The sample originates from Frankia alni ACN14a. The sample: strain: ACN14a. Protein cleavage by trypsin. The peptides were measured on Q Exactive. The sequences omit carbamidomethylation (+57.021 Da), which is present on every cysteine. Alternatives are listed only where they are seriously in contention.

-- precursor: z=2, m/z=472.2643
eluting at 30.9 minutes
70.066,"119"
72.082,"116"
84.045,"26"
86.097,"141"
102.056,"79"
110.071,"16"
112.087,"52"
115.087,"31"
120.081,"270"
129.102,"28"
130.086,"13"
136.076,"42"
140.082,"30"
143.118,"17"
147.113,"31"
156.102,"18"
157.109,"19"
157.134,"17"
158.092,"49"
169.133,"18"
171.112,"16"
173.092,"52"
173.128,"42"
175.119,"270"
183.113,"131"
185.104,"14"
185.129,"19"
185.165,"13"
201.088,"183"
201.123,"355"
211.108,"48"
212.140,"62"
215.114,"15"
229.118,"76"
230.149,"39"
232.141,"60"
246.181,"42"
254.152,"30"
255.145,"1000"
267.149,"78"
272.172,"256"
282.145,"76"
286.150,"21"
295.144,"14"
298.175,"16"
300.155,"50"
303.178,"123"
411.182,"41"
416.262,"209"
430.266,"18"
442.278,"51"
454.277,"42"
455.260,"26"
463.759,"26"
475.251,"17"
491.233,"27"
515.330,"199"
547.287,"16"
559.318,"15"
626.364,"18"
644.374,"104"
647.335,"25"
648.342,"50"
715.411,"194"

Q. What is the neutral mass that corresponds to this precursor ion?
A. Take the m/z, subtract 1.00728, multiply what remains by 2, and you get 942.514 Da.

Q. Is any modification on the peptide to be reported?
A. Nope.

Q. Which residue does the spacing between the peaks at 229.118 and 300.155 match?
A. Between the peaks lies a gap of 71.037, matching alanine (A), for which the residue mass is 71.037.

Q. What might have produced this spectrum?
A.
1. EVAEVLAGR [0.99]

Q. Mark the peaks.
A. {"immonium V": 72.082, "immonium E-H2O": 84.045, "immonium L/I": 86.097, "a1+": 102.056, "immonium R-NH3": 112.087, "internal VA-CO": 143.118, "y1-H2O+": 157.109, "internal LA-CO": 157.134, "y1-NH3+": 158.092, "internal VA": 171.112, "internal AE-CO": 173.092, "y1+": 175.119, "internal LA": 185.129, "internal AE": 201.088, "a2+": 201.123, "b2-H2O+": 211.108, "y2-NH3+": 215.114, "b2+": 229.118, "y2+": 232.141, "b3-H2O+": 282.145, "y3-NH3+": 286.150, "b3+": 300.155, "y3+": 303.178, "y4+": 416.262, "y5+": 515.330, "y6-H2O+": 626.364, "y6+": 644.374, "y7+": 715.411}